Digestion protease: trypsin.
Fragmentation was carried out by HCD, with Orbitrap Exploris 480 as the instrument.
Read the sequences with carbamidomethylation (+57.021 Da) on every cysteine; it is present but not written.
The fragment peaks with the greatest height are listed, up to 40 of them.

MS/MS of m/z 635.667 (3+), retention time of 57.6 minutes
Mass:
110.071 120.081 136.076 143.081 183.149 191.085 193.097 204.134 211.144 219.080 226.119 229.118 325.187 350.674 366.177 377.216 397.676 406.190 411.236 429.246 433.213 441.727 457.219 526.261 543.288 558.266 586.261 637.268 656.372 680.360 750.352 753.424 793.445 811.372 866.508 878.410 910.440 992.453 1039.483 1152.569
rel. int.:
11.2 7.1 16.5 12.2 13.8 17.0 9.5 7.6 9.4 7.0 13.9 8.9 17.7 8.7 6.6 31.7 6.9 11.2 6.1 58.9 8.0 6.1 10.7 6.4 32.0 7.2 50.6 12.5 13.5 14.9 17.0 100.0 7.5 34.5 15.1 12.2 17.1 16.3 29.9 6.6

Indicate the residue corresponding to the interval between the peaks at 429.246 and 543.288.
Peak-to-peak difference 114.042; matches asparagine (N), residue mass 114.043.

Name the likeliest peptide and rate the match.
GYVHEPQVELPLNPQGK - 0.99

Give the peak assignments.
imm(H) = 110.071, imm(Y) = 136.076, int. LP-CO = 183.149, a2 = 193.097, y2 = 204.134, int. LP = 211.144, int. PQ = 226.119, int. VE = 229.118, int. PQV = 325.187, int. VHE = 366.177, y7(2+) = 377.216, b7-NH3(2+) = 397.676, b7(2+) = 406.190, y4-H2O = 411.236, y4 = 429.246, b4 = 457.219, y5-NH3 = 526.261, y5 = 543.288, a5 = 558.266, b5 = 586.261, y6 = 656.372, y7 = 753.424, b7 = 811.372, y8 = 866.508, b8 = 910.440, b9 = 1039.483, b10 = 1152.569

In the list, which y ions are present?
y2, y4, y5, y6, y7 and y8.

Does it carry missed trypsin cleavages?
Zero missed sites.